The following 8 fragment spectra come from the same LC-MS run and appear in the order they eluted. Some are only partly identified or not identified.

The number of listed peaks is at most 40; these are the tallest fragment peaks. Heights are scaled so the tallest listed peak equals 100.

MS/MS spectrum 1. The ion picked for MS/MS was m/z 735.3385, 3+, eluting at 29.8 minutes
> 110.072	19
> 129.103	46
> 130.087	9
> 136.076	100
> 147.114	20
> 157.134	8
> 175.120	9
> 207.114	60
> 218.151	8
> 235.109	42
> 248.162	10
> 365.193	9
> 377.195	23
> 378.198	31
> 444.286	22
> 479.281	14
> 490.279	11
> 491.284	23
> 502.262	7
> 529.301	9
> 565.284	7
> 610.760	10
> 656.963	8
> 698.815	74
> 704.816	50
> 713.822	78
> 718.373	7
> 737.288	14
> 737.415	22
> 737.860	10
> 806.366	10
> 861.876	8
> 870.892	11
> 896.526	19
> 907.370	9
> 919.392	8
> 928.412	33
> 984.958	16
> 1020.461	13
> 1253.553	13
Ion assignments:
- y1 +K, 147.114
- y2 +T, 248.162
- y5 +EST, 565.284
- y11, 1253.553
- y14(2+) +TEK, 806.366
- y15(2+) +E, 870.892
- y16(2+) +D, 928.412
- y17(2+) +I, 984.958
- y18(2+) +A, 1020.461
- b2 +YA, 235.109
- y1-18, 129.103
- y1-17, 130.087
- y15-18(2+), 861.876
- b16-17(2+), 919.392
- a2, 207.114
- Imm-Y, 136.076
Putative peptide: YAIDETEKTNDDKDESTTK selected as M+1 0.99
Monoisotopic mass: 2201.9812 Da

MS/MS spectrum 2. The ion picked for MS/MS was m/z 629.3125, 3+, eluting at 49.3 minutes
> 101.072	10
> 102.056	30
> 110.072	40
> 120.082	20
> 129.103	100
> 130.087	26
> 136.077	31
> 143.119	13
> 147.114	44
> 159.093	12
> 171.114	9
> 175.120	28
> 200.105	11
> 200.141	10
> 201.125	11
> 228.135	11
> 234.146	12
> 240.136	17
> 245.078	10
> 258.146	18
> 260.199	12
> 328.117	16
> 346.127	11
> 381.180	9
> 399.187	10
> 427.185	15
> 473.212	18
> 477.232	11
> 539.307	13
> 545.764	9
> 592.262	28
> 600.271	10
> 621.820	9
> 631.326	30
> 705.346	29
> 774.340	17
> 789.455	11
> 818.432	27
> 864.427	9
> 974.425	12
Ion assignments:
- y1 +K, 147.114
- y5, 600.271
- y1-18, 129.103
- y1-17, 130.087
- Imm-E, 102.056
- Imm-H, 110.072
Putative peptide: KIVEELEETDVDSHNK selected as M+1 0.50

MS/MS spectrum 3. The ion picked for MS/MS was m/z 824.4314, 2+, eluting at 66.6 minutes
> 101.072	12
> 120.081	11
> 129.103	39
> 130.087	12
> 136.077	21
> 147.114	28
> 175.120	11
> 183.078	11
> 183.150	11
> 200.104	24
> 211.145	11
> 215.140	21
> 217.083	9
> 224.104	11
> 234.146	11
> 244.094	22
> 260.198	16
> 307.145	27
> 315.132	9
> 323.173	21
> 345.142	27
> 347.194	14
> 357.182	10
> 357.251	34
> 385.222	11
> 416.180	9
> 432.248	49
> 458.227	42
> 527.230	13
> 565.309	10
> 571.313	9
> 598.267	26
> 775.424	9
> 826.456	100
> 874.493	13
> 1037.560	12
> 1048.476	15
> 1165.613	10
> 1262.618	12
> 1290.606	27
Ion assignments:
- y1 +K, 147.114
- y2 +L, 260.198
- y3 +P, 357.251
- b3 +RLD, 385.222
- b8, 1048.476
- b10 +IE, 1290.606
- y1-18, 129.103
- y1-17, 130.087
- Imm-Q, 101.072
- Imm-Y, 136.077
Putative peptide: RLDQYNEEIEPLK selected as M+1 0.90
Monoisotopic mass: 1645.8312 Da

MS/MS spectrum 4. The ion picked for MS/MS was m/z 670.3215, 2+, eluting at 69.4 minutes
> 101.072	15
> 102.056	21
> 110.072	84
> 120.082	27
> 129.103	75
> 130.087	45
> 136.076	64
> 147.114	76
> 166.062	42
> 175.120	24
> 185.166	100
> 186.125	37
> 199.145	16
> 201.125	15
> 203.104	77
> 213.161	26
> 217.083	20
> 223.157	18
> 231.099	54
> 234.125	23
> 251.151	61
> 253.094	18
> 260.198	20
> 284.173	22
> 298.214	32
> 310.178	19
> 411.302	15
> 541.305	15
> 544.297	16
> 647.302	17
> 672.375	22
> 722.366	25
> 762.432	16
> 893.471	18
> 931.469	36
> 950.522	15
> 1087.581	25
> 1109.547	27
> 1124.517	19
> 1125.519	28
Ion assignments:
- y1 +K, 147.114
- y2 +H, 284.173
- y6, 762.432
- y7 +M, 893.471
- y9 +SE, 1109.547
- b2 +TE, 231.099
- y1-18, 129.103
- y1-17, 130.087
- a2, 203.104
- Imm-E, 102.056
- Imm-H, 110.072
Putative peptide: TESEMLDHLHK 0.99
Monoisotopic mass: 1338.6238 Da
Specificity: one end was not made by the enzyme

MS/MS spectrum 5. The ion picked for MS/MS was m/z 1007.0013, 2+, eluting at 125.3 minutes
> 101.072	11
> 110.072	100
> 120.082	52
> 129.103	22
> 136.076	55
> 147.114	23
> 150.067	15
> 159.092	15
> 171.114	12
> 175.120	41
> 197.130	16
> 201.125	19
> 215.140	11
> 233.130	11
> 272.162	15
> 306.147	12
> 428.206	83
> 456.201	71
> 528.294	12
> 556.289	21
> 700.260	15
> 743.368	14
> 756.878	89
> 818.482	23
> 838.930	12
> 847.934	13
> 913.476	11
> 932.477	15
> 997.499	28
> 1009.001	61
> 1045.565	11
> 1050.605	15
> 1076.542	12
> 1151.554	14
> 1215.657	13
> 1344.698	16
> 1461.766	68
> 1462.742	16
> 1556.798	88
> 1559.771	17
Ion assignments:
- y1 +R, 175.120
- y7, 932.477
- y8 +L, 1045.565
- y10 +GI, 1215.657
- y11 +E, 1344.698
- y13 +PD, 1556.798
- b5, 456.201
- y14-17(2+), 838.930
- a5, 428.206
- precursor-18(2+), 997.499
- Imm-H, 110.072
- Imm-F, 120.082
- Imm-W, 159.092
Putative peptide: GGGFHPDEGILLC(cam)ANWIR selected as M+1 0.90
Monoisotopic mass: 2010.9734 Da

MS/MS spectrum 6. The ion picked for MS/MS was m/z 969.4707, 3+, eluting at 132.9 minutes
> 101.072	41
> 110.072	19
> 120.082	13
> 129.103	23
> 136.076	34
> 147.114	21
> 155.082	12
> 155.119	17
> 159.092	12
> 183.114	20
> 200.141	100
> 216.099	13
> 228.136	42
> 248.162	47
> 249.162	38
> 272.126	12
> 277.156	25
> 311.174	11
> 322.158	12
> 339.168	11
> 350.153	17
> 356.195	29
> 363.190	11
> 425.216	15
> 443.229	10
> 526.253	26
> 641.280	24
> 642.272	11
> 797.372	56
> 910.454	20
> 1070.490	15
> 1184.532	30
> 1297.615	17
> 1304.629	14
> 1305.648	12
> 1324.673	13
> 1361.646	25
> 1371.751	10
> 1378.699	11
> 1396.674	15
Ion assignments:
- y1 +K, 147.114
- y2 +T, 248.162
- y3 +D, 363.190
- y4 +Y, 526.253
- y5 +D, 641.280
- y7 +GV, 797.372
- y8 +I, 910.454
- y9 +C(cam), 1070.490
- y10 +N, 1184.532
- y11 +I, 1297.615
- y12 +V, 1396.674
- b2 +NL, 228.136
- b3 +Q, 356.195
- b4 +S, 443.229
- y1-18, 129.103
- b3-17, 339.168
- b4-18, 425.216
- a2, 200.141
- internal QS, 216.099
- internal GVD, 272.126
- Imm-Q, 101.072
- Imm-H, 110.072
- Imm-Y, 136.076
Putative peptide: NLQSIEDSVAHSDIVINC(cam)IGVDYDTK selected as M+1 0.90
Monoisotopic mass: 2904.3811 Da

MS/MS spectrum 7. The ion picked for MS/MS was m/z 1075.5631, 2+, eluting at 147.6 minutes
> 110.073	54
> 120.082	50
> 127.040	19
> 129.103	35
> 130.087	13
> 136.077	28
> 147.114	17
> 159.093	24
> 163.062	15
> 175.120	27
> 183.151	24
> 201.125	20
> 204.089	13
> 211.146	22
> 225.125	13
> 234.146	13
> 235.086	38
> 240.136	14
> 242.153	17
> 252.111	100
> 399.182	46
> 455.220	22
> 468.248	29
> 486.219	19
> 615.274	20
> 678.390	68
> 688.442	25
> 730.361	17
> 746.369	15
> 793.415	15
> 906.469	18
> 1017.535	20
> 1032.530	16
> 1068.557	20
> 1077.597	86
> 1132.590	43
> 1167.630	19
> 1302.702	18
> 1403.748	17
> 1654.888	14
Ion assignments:
- y1 +K, 147.114
- y2 +S, 234.146
- y4 +FS, 468.248
- y6 +PI, 678.390
- y7 +D, 793.415
- y10 +PLE, 1132.590
- y12 +GL, 1302.702
- y13 +T, 1403.748
- b2 +NH, 252.111
- b3 +F, 399.182
- b4 +S, 486.219
- b6 +FI, 746.369
- b9 +TGL, 1017.535
- y1-18, 129.103
- y1-17, 130.087
- b2-17, 235.086
- b5-18, 615.274
- b16-17(2+), 906.469
- internal LP-28, 183.151
- internal LP, 211.146
- internal PLED, 455.220
- Imm-H, 110.073
- Imm-F, 120.082
Putative peptide: NHFSFITGLPLEDPIFSSK selected as M+1 0.99
Monoisotopic mass: 2148.0892 Da

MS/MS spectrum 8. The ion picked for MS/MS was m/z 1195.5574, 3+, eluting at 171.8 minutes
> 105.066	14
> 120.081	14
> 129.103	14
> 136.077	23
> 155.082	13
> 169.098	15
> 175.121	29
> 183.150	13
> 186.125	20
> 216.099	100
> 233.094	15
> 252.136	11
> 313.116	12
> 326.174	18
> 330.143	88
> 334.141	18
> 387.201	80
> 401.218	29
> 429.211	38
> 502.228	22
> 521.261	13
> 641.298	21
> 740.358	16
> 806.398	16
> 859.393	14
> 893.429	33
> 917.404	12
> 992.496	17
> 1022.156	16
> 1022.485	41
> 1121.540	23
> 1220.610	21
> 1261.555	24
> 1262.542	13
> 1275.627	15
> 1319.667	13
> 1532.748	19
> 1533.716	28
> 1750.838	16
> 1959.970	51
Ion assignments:
- y1 +R, 175.121
- y3 +PD, 387.201
- y4 +D, 502.228
- y7 +KND, 859.393
- y10 +TWD, 1261.555
- b2-18, 233.094
- b3-18, 334.141
- internal ITW, 401.218
- Imm-F, 120.081
- Imm-Y, 136.077
Putative peptide: YSTPAPGFGPTTFTEVLDDVNITWDKNDDPDR selected as M+1 0.40; else YSTPAPGFGPTTFTEVLDDVN(deam)ITWDKNDDPDR 0.15

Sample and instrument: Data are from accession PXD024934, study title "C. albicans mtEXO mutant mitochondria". Biological source: Candida albicans. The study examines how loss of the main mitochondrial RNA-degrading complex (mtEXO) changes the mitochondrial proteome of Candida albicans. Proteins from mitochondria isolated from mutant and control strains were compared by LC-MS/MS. Sample conditions: material: isolated mitochondria; extract: FASP trypsin digest. Peptides were produced with trypsin as the protease. The spectra come from LTQ Orbitrap Elite, and fragmentation was by HCD.